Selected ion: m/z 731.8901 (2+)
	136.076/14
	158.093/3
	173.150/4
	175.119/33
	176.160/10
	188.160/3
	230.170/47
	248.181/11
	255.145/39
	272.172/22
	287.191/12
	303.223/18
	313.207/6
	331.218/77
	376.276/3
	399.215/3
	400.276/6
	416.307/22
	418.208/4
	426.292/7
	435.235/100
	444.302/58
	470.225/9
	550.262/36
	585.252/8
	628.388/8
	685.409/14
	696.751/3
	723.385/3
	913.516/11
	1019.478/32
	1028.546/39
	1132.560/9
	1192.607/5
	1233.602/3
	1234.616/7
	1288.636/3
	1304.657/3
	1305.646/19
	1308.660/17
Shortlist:
1. [TMT6plex]-TLPSGLDDYPR | 99%
PTMs: a TMT 6/10/11-plex tag on the N-terminus
Monoisotopic mass: 1461.7666 Da
Intensity explained: 83%
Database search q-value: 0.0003
Protein match: Mannosyl-oligosaccharide glucosidase (MOGS, Q13724)
Fragment ions:
* 175.119 = y1
* 272.172 = y2
* 435.235 = y3
* 550.262 = y4
* 1019.478 = y9
* 1132.560 = y10
* 331.218 = b1
* 444.302 = b2
* 628.388 = b4
* 685.409 = b5
* 913.516 = b7
* 1028.546 = b8
* 158.093 = y1-NH3
* 255.145 = y2-NH3
* 426.292 = b2-H2O
* 303.223 = a1
* 416.307 = a2
* 470.225 = int PSGLD
* 585.252 = int PSGLDD
* 136.076 = Y immonium
* 230.170 = tag ion

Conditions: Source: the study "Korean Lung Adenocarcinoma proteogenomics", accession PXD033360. Sample origin: Homo sapiens. Digestion enzyme: trypsin. Which instrument and fragmentation? Q Exactive and HCD.